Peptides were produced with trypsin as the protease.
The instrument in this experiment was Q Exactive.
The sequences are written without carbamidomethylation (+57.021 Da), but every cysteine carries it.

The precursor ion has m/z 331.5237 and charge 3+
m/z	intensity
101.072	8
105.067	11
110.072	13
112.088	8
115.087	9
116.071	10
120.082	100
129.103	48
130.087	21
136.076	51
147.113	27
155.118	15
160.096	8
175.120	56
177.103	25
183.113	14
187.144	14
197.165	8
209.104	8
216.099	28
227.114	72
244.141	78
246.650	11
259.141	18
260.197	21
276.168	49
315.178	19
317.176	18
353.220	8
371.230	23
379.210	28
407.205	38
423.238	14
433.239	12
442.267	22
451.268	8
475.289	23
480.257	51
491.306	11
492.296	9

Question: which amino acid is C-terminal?
R, that is, arginine.

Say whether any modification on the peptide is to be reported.
No, nothing to report.

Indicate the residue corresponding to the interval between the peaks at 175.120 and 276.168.
Peak-to-peak difference 101.048; matches threonine (T), residue mass 101.048.

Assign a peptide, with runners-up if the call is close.
KLEAAGFTR, probability 99%

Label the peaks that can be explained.
112.088 → imm R-NH3
120.082 → imm F
175.120 → y1+
259.141 → y2-NH3+
276.168 → y2+
353.220 → b3-H2O+
371.230 → b3+
423.238 → y3+
442.267 → b4+
480.257 → y4+

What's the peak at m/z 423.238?
For m/z 423.238, the assignment is y3+: the last 3 residues (FTR), charge 1+.

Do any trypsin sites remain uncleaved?
It contains 1, located after K1.

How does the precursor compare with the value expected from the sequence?
The theoretical value, m/z 331.5223, yields a relative error of +4.2 ppm.

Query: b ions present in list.
b3 and b4.